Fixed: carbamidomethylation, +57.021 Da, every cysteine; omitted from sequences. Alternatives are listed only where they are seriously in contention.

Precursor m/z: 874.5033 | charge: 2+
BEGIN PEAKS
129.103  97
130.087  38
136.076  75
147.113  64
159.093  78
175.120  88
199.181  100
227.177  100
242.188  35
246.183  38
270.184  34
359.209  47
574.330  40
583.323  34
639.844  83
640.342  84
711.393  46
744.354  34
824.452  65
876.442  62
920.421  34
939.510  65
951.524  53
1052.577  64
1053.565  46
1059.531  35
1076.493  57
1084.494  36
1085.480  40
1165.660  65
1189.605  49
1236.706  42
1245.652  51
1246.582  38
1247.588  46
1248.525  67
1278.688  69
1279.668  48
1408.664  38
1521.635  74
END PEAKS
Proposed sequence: K[Formyl]LNQALLDLHALGSAR, probability 80%
Peak annotations:
m/z 129.103: a1
m/z 175.120: y1
m/z 242.188: a2
m/z 270.184: b2
m/z 574.330: y6
m/z 583.323: b5
m/z 711.393: y7
m/z 939.510: y9
m/z 1052.577: y10
m/z 1165.660: y11
m/z 1236.706: y12

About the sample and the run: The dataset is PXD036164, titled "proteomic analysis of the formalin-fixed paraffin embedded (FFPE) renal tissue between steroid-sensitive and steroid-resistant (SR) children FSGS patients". Sample organism: Homo sapiens. Sample conditions: material: kidney biopsy, formalin-fixed paraffin-embedded; clinical group: focal segmental glomerulosclerosis (children). The peptides result from digestion with trypsin. Tandem mass spectra were obtained on Q Exactive HF by means of HCD fragmentation.